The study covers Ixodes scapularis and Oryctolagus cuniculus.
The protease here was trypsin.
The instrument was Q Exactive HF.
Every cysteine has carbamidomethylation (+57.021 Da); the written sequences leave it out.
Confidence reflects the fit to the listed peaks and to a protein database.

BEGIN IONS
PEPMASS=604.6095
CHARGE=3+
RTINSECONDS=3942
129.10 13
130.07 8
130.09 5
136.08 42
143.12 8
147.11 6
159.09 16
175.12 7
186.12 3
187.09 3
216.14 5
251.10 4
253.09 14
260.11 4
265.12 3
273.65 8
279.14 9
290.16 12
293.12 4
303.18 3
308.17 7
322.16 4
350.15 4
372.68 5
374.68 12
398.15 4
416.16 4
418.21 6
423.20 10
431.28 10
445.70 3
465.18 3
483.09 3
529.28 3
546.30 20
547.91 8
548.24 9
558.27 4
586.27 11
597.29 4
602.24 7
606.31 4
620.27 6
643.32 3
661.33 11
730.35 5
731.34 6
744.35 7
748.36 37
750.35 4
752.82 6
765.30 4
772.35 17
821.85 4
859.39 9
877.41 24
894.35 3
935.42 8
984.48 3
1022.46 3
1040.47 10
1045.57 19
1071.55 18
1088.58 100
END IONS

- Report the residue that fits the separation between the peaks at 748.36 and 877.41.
  Observed 129.05, residue mass 129.04, matched to glutamate (E).

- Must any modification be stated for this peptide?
  No, there is none to report.

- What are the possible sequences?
    GLHDYWYESDDRQK, probability 0.99

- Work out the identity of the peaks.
  Y immonium: 136.08
y6+: 748.36
y7+: 877.41
y4+: 546.30
b6+: 772.35
W immonium: 159.09
internal HD: 253.09
y1-H2O+: 129.10
b3-H2O+: 290.16
y6++: 374.68
y5+: 661.33
b5+: 586.27
b4+: 423.20
y3+: 431.28
y8+: 1040.47
y12+++ isotope: 548.24
y7-H2O+: 859.39
a2+: 143.12
y12+++: 547.91
b7+: 935.42
y4++: 273.65
b3+: 308.17
internal HDYW: 602.24
a6+: 744.35
y11++: 752.82
y6-NH3+: 731.34
y1+: 147.11
y3++: 216.14
y1-NH3+: 130.09
y6-H2O+: 730.35
internal YW: 350.15
internal YE: 293.12
a5+: 558.27
internal HDY: 416.16
internal YW-CO: 322.16
internal YE-CO: 265.12
y8-H2O+: 1022.46
y5-H2O+: 643.32
y4-NH3+: 529.28
internal DYW: 465.18